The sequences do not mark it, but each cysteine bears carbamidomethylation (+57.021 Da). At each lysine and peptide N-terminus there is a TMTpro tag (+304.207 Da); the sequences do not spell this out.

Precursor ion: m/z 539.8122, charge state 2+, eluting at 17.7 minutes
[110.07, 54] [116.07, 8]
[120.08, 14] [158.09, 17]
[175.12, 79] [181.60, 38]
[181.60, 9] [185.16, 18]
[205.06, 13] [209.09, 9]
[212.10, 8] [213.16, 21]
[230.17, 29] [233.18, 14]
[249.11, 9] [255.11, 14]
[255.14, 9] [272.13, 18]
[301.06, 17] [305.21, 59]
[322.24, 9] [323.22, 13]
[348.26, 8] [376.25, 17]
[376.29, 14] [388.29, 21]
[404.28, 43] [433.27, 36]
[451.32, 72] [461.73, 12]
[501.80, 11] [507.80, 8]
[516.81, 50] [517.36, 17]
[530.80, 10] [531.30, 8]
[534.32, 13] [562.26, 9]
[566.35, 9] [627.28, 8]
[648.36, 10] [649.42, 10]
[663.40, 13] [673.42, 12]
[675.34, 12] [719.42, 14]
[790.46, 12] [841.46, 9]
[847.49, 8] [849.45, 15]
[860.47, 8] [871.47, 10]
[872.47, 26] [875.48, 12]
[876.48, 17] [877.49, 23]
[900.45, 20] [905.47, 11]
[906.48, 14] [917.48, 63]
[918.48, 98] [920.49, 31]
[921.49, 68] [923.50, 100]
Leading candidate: VIS(fo)SANR
Match confidence: 0.45
Other candidates: VISS(fo)ANR (prob. 0.40)
These differ only in where the modification sits.
Precursor neutral mass: 1077.610 Da
Peak assignments (top candidate):
[110.07, 54] [n/a] [116.07, 8] [n/a]
[120.08, 14] [n/a] [158.09, 17] [y1-NH3]
[175.12, 79] [y1] [181.60, 38] [n/a]
[181.60, 9] [n/a] [185.16, 18] [n/a]
[205.06, 13] [n/a] [209.09, 9] [n/a]
[212.10, 8] [n/a] [213.16, 21] [n/a]
[230.17, 29] [n/a] [233.18, 14] [n/a]
[249.11, 9] [n/a] [255.11, 14] [n/a]
[255.14, 9] [n/a] [272.13, 18] [y2-NH3]
[301.06, 17] [n/a] [305.21, 59] [whole tag]
[322.24, 9] [n/a] [323.22, 13] [n/a]
[348.26, 8] [n/a] [376.25, 17] [n/a]
[376.29, 14] [a1] [388.29, 21] [n/a]
[404.28, 43] [b1] [433.27, 36] [n/a]
[451.32, 72] [n/a] [461.73, 12] [n/a]
[501.80, 11] [n/a] [507.80, 8] [n/a]
[516.81, 50] [n/a] [517.36, 17] [b2]
[530.80, 10] [p-H2O++] [531.30, 8] [p-NH3++]
[534.32, 13] [n/a] [562.26, 9] [y5]
[566.35, 9] [n/a] [627.28, 8] [n/a]
[648.36, 10] [n/a] [649.42, 10] [n/a]
[663.40, 13] [n/a] [673.42, 12] [n/a]
[675.34, 12] [y6] [719.42, 14] [b4]
[790.46, 12] [b5] [841.46, 9] [n/a]
[847.49, 8] [n/a] [849.45, 15] [n/a]
[860.47, 8] [n/a] [871.47, 10] [n/a]
[872.47, 26] [n/a] [875.48, 12] [n/a]
[876.48, 17] [n/a] [877.49, 23] [n/a]
[900.45, 20] [n/a] [905.47, 11] [n/a]
[906.48, 14] [n/a] [917.48, 63] [n/a]
[918.48, 98] [n/a] [920.49, 31] [n/a]
[921.49, 68] [n/a] [923.50, 100] [n/a]

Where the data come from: Sample origin: Mus musculus. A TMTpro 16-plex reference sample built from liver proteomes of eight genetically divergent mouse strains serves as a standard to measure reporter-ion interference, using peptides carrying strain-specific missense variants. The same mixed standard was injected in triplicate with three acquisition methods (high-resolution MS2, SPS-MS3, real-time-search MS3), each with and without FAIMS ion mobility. Conditions of this sample: material: liver; mixed channels: liver from 8 mouse strains (129S1/SvImJ, A/J, C57BL/6J, CAST/EiJ, NOD/ShiLtJ, NZO/HlLtJ, PWK/PhJ, WSB/EiJ). The protease used was trypsin. Mass spectrometer: Orbitrap Eclipse. Fragmentation method: HCD.